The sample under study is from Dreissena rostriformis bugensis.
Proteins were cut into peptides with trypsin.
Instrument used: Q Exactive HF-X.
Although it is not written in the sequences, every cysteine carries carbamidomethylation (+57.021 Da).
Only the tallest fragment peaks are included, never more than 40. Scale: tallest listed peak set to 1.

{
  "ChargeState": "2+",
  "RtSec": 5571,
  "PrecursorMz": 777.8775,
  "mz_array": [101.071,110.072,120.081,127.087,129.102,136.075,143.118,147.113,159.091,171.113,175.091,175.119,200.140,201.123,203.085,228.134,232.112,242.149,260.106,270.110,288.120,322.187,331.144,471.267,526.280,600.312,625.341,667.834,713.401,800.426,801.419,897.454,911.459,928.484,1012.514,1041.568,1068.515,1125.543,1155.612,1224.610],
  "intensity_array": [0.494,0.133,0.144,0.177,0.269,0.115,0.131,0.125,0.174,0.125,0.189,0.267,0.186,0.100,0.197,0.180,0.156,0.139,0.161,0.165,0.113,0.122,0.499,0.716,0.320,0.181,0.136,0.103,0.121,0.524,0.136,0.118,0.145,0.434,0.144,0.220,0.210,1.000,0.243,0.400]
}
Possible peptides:
* AMQVGGNSNAVGFFR (confidence 0.99)
Modified residues: none; Calculated mass: 1553.7409 Da; Precursor error: -0.3 ppm; Share of listed intensity explained: 46%; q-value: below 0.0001
Ions assigned: 101.071 immonium Q, 120.081 immonium F, 175.091 a2, 175.119 y1, 203.085 b2, 228.134 AVG internal, 322.187 y2, 331.144 b3, 526.280 y4, 625.341 y5, 667.834 y13-18(2+), 897.454 y8, 1068.515 y10, 1125.543 y11, 1224.610 y12